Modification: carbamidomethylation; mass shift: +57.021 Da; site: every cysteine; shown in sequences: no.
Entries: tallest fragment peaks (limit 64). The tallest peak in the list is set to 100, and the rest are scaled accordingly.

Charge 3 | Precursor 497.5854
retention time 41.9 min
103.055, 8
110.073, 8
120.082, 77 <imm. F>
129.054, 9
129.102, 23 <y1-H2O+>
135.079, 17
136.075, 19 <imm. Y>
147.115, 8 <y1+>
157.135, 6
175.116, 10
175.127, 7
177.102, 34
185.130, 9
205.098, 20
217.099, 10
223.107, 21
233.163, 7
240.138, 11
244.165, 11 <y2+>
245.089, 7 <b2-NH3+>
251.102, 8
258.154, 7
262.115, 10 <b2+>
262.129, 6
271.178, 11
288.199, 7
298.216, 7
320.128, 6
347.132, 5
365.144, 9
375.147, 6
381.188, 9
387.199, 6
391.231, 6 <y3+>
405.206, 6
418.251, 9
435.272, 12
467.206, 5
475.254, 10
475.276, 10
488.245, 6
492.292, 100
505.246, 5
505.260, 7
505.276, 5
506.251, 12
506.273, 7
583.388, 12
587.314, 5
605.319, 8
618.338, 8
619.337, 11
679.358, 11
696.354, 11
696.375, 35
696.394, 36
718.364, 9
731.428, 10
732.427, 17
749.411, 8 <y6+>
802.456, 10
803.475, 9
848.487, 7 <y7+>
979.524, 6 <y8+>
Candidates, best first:
1. FNSYMVTEKFPK: almost certain, 99%
Bonds covered: 7 of 11
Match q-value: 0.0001
Source protein: Intraflagellar transport protein 81 homolog (Ift81, O35594)
Position in protein: 272-283
Order not shown by the fragments: F1-N2, S3-Y4, T7-K9

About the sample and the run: Sample origin: Mus musculus. Protease used: trypsin. Measurements were performed with TripleTOF 5600 as the instrument.